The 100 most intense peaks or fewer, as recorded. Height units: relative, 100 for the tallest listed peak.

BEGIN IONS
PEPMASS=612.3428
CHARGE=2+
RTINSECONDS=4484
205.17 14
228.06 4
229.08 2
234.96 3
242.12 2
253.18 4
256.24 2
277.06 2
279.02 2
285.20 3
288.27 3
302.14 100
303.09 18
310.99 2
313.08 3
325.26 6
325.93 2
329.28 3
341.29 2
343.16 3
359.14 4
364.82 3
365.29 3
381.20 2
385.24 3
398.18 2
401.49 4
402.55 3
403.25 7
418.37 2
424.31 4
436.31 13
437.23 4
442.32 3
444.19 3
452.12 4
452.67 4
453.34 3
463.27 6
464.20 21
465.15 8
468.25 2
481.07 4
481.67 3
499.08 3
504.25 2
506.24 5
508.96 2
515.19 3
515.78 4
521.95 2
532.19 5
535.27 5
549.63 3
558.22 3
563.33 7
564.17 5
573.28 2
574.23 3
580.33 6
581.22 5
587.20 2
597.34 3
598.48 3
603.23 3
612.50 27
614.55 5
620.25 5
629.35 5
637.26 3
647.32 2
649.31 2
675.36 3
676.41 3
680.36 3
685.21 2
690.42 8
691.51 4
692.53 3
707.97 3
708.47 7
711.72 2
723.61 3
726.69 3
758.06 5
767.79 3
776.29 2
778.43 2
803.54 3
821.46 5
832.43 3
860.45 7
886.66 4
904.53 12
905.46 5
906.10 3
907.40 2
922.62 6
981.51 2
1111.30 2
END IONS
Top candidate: QPVGVVGAITPW
Match confidence: confident, 99%
Lower-ranked matches: none
Modifications: none
Molecular formula: C58H90N14O15
Share of listed intensity explained: 42%
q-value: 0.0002
Neutral mass: 1222.671 Da
Cleavage: one end was not made by the enzyme
Assigned peaks:
ion	m/z
y1	205.17
y2	302.14
b3	325.26
b4-NH3	365.29
y3-H2O	385.24
y3	403.25
b5-H2O	463.27
b5-NH3	464.20
b5-NH3 M+1	465.15
b6-NH3	563.33
b6	580.33
b8-H2O	690.42
b8	708.47
b9-H2O	803.54
b9	821.46
b10-H2O	904.53
b10	922.62

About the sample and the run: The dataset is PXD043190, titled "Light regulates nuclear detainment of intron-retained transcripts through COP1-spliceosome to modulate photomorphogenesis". Sample origin: Arabidopsis thaliana. The sample: genotype: DCS6 overexpression (YFP tag); treatment: immunoprecipitation bait DCS6 (YFP tag). The protease used was trypsin. Instrument: Orbitrap Fusion, HCD. Low-resolution MS/MS; allow 0.5 m/z on fragment masses.